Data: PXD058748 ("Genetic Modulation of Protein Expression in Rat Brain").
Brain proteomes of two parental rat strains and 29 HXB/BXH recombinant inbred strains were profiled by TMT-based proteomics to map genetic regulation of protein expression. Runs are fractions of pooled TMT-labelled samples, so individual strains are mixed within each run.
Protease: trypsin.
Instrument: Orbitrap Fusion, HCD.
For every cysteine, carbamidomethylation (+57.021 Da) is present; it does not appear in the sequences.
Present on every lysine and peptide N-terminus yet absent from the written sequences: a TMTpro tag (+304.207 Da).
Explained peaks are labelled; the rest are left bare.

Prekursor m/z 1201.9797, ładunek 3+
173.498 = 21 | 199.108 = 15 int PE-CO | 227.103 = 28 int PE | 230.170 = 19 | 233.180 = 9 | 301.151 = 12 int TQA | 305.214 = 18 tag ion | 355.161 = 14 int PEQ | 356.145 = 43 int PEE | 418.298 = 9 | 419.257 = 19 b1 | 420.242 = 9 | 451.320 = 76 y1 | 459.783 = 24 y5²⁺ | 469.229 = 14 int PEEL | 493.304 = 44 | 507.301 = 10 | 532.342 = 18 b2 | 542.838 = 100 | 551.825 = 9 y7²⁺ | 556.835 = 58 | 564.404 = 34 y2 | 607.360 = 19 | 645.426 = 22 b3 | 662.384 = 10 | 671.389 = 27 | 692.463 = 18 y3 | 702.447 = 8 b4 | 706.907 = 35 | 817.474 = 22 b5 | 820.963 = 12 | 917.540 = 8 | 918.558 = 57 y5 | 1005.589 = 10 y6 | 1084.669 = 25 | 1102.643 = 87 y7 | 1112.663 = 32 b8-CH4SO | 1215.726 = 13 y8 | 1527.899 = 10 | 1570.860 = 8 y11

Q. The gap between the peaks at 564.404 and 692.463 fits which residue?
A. Gap of 128.059 observed, consistent with residue mass 128.059 for glutamine (Q).

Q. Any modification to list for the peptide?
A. Yes, the peptide carries oxidation on M6.

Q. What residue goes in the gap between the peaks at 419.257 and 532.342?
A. The peaks are 113.085 apart, matching leucine or isoleucine (L/I) with residue mass 113.084.

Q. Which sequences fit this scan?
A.
1. NILGDM[Oxidation]LVTQALDSQNPEELPSPEQLK: 90%

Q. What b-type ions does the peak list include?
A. b1, b2, b3, b4 and b5.

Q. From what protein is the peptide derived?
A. Phosphoinositide phospholipase C (Plcd3, A0ABK0LMR7), residues 444 to 470.

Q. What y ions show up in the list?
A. y1, y2, y3, y5, y6, y7, y8 and y11.

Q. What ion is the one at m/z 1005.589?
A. The ion y6 gives the peak at m/z 1005.589; it corresponds to the last 6 residues (SPEQLK), charge 1+.